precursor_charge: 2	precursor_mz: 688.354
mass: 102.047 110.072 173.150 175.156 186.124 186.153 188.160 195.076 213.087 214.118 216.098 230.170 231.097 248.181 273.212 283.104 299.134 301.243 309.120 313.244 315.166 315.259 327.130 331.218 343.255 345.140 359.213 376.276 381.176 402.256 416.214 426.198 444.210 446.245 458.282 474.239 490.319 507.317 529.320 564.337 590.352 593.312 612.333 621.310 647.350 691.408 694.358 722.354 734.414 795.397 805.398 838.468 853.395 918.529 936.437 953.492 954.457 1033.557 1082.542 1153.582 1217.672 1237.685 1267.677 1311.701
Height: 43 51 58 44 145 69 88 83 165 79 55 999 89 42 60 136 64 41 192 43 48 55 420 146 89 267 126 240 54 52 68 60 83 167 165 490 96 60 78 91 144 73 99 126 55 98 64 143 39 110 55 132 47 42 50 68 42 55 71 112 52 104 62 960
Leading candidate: [TMT6plex]-EDFTM[Oxidation]MK[TMT6plex]
Assignment confidence: 75%
Alternatives: [TMT6plex]-EDFTMM[Oxidation]K[TMT6plex], 20%
Protein's organism: Homo sapiens
Peak assignments for the leading candidate: 230.170 (intact tag), 331.218 (a1), 359.213 (b1), 376.276 (y1), 446.245 (a2), 474.239 (b2), 507.317 (y2), 590.352 (y3-CH4SO), 593.312 (a3), 621.310 (b3), 694.358 (a4), 722.354 (b4), 805.398 (b5-CH4SO), 838.468 (y5-CH4SO), 936.437 (b6-CH4SO), 953.492 (y6-CH4SO)

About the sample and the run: The biological source of the sample is Homo sapiens. Digest: trypsin. The peptides were measured on Q Exactive.